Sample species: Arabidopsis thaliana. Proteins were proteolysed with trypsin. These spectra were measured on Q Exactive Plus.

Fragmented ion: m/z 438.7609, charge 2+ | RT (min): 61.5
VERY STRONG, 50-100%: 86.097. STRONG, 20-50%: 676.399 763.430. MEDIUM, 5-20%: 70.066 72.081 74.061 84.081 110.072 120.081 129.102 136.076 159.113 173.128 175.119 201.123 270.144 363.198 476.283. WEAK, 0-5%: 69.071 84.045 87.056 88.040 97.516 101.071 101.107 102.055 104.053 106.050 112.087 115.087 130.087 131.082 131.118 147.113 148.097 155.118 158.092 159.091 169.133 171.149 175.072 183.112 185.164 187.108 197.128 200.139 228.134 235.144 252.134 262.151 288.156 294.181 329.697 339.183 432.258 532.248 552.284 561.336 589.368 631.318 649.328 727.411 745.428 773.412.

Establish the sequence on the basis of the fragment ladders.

Neutral precursor mass: 875.507 Da, from m/z 438.7609 at charge 2+.

y series, C-terminal residue first, counted from water plus a proton (19.018):
y1 175.119: +156.101 = R
y2 262.151: +87.032 = S
y3 363.198: +101.047 = T
y4 476.283: +113.085 = L/I
y5 589.368: +113.085 = L/I
y6 676.399: +87.031 = S
y7 763.430: +87.031 = S
Spacing between the final y ion and MH+: 113.08 = L/I

The b ions, taken from the N-terminus, build up from a proton (1.007):
b2 201.123: +200.116 = a gap that may be L/I + S, or T + V (this step gives no order)
b3 288.156: +87.033 = S

Record: peptide ISSLLTSR, matched; mass 875.508 Da, calculated. Caveat: nothing in these steps tells L from I.

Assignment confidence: 98%
Ion assignments:
86.097,imm(L/I)
763.430,y(7)+
676.399,y(6)+
173.128,a(2)+
476.283,y(4)+
201.123,b(2)+
175.119,y(1)+
363.198,y(3)+
270.144,b(3)-H2O+
74.061,imm(T)
183.112,b(2)-H2O+
589.368,y(5)+
175.072,int(SS)
288.156,b(3)+
329.697,y(6)-H2O++
262.151,y(2)+
112.087,imm(R-NH3)
158.092,y(1)-NH3+